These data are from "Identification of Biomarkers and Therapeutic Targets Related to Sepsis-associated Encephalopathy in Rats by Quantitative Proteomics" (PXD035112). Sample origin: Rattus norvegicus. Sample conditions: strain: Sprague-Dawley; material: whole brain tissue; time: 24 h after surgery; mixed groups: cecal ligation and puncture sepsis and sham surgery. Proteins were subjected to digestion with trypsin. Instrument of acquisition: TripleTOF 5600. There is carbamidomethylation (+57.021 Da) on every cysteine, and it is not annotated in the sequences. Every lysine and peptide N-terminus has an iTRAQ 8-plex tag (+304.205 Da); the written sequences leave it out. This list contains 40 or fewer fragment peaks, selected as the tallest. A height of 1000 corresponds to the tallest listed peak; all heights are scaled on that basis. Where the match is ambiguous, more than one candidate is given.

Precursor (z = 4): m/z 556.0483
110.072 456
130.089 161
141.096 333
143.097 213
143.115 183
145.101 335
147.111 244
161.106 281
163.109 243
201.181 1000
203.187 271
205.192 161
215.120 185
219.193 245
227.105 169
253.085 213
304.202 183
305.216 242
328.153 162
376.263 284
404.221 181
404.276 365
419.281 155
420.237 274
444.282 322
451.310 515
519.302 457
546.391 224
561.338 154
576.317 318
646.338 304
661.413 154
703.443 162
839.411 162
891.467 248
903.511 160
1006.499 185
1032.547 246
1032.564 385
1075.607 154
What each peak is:
110.072 → immonium H
404.221 → y3
404.276 → b1
519.302 → b2
576.317 → b3
646.338 → y5
891.467 → b6
1006.499 → b7
Proposed peptide: VDGLSDDHKIETQR
Chance of being right: 90%
Formula: C80[13C]14H157N27[15N]2O32; Intensity explained: 24%; Neutral mass: 2220.164 Da; Order not fixed by the main ion series: L4-D6, H8-K9, I10-E11, T12-R14